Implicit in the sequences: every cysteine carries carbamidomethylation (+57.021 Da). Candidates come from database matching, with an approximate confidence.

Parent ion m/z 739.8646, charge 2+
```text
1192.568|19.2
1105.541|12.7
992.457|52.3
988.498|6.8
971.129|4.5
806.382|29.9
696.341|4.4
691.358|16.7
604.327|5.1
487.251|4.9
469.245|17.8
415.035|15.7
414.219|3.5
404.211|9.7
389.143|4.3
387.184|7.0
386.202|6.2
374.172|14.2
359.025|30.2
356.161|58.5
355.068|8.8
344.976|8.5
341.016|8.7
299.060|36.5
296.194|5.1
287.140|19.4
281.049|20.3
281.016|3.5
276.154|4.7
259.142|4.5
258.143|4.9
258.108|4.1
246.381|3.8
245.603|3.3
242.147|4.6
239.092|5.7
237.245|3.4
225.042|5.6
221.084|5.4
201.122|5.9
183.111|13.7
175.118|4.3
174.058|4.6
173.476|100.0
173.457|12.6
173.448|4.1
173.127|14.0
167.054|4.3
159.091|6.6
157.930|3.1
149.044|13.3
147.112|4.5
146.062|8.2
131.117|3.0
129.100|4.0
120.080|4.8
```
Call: [+42.0106]-MISLWDSSLQEK (near certain)
Modified residues: acetylation on the N-terminus | Theoretical neutral mass: 1477.7123 Da | Backbone bonds with an ion: 10 of 11 | Protein: Receptor-transporting 3-like protein (ROHU_009589, A0A498LYH3) | Organism: Labeo rohita | Measured neutral mass: 1477.715 Da
Identified fragments: 129.100 -> y1-18, 146.062 -> a1, 147.112 -> y1, 159.091 -> imm W, 173.127 -> internal-IS-28, 174.058 -> b1, 183.111 -> internal-IS-18, 201.122 -> internal-IS, 242.147 -> internal-LQ, 258.108 -> internal-QE, 258.143 -> y2-18, 259.142 -> a2, 276.154 -> y2, 287.140 -> b2, 356.161 -> b3-18, 374.172 -> b3, 386.202 -> y3-18, 387.184 -> y3-17, 389.143 -> internal-WDS, 404.211 -> y3, 469.245 -> b4-18, 487.251 -> b4, 604.327 -> y5, 691.358 -> y6, 806.382 -> y7, 992.457 -> y8, 1105.541 -> y9, 1192.568 -> y10

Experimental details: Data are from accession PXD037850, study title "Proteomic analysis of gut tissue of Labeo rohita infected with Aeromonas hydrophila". The sample analysed here came from Labeo rohita. Recorded for this sample: material: intestine tissue; treatment: vehicle (PBS injection); time: 48 hours post infection. The protein sample was treated with trypsin for digestion. The mass spectrometer used was Orbitrap Fusion, with HCD as the fragmentation method.